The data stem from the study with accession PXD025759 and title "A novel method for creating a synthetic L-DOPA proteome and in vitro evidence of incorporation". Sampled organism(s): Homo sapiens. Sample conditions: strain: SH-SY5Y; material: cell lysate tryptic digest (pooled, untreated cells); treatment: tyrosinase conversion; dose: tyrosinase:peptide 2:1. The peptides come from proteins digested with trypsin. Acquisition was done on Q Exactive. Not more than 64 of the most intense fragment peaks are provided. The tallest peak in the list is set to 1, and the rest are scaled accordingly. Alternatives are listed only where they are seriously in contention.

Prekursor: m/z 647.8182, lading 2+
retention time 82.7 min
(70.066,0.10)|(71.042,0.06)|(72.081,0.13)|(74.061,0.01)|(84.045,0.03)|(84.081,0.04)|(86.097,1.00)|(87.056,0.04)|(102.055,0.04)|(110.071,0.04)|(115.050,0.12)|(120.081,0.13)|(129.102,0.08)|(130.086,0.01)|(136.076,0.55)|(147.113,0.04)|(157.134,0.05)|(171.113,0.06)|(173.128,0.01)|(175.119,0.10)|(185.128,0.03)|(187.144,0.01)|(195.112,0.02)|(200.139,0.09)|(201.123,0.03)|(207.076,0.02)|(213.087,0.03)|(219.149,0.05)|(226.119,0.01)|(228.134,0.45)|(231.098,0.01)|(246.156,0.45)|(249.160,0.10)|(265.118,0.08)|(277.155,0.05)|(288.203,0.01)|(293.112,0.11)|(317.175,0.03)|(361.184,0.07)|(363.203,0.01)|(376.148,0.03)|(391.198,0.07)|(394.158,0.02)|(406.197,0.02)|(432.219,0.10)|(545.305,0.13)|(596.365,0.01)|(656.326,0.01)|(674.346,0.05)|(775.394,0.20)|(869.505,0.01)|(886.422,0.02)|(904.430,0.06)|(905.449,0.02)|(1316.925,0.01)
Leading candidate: (carb)-ALYETELADAR
Estimated confidence: 0.90
PTMs: carbamylation on the N-terminus
Elemental formula: C55H87N15O21
Calculated mass: 1293.6201 Da
Mass error: +1.4 ppm
Backbone bonds with an ion: 10 of 10
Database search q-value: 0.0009
Residues the ladder does not order: none
Peaks accounted for: 74.061: T immonium; 84.045: E-H2O immonium; 86.097: L/I immonium; 87.056: a1; 102.055: E immonium; 115.050: b1; 136.076: Y immonium; 157.134: int. LA-CO; 175.119: y1; 185.128: int. LA; 200.139: a2; 213.087: int. ET-H2O; 228.134: b2; 231.098: int. ET; 246.156: y2; 249.160: int. LY-CO; 265.118: int. YE-CO; 277.155: int. LY; 293.112: int. YE; 361.184: y3; 363.203: a3; 376.148: int. YET-H2O; 391.198: b3; 394.158: int. YET; 406.197: int. LYE; 432.219: y4; 545.305: y5; 674.346: y6; 775.394: y7; 886.422: y8-H2O; 904.430: y8